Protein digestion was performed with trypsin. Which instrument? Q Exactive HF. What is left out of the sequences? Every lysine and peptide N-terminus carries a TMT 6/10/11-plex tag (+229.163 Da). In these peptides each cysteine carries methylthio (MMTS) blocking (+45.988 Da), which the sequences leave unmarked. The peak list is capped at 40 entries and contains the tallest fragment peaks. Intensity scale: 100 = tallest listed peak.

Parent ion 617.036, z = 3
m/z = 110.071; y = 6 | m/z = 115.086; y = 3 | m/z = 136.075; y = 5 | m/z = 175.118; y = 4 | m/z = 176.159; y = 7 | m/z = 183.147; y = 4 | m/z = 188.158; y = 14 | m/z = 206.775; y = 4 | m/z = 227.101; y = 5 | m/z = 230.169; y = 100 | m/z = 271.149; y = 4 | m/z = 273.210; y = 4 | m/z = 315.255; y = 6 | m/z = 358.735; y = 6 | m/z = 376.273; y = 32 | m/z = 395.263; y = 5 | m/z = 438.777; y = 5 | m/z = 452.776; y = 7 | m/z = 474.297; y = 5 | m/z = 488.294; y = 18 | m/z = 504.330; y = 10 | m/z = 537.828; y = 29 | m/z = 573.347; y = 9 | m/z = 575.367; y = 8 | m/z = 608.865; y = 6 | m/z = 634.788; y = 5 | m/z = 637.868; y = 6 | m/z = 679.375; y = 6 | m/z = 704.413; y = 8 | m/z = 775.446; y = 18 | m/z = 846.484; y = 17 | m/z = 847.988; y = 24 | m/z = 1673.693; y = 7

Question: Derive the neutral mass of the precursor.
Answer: Evaluating 3 × (m/z − 1.00728) gives 1848.086 Da.

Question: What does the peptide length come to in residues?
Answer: Residue count: 11.

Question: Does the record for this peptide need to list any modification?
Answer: No.

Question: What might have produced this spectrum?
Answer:
* KETSAVAEAQK [almost certain]

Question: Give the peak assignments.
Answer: [(230.169, "tag ion"), (358.735, "b2++"), (376.273, "y1"), (452.776, "b4++"), (488.294, "b5++"), (504.330, "y2"), (537.828, "b6++"), (573.347, "b7++"), (575.367, "y3"), (637.868, "b8++"), (704.413, "y4"), (775.446, "y5")]

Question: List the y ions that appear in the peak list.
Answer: y1, y2, y3, y4 and y5.